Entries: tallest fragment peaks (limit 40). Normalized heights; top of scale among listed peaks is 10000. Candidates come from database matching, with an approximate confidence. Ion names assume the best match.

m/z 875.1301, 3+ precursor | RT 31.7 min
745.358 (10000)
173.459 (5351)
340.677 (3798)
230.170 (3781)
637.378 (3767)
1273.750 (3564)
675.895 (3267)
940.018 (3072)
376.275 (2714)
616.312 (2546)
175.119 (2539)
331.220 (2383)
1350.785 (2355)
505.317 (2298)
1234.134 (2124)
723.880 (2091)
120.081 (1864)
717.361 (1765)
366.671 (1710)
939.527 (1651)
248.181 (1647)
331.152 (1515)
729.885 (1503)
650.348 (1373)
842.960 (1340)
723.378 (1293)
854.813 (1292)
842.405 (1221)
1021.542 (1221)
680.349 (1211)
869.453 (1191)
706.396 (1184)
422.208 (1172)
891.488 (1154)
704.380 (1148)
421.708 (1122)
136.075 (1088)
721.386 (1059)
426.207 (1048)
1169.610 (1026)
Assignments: {"imm(F)": 120.081, "y1": 175.119, "cleaved tag": 230.170, "y2": 331.220, "y5++": 340.677, "b4": 616.312, "y5": 680.349, "a5": 717.361, "b5": 745.358, "b6": 842.405, "y17++": 939.527}
Possible peptides:
1. [TMT6plex]-GAEEEPPPPLQAVLVADSFDRR as its M+1 isotope, 80%
2. [TMT6plex]-GAEEEPPPPLQ[Deamidated]AVLVADSFDRR, 5%
Measured neutral mass: 2622.368 Da (M+1 peak)

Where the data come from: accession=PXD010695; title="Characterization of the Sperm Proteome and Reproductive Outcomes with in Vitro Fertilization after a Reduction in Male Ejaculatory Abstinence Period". The sample analysed here came from Homo sapiens. Sample details: material: sperm from semen; clinical group: normal. The digesting enzyme was trypsin. MS/MS on Orbitrap Fusion, fragmentation by HCD.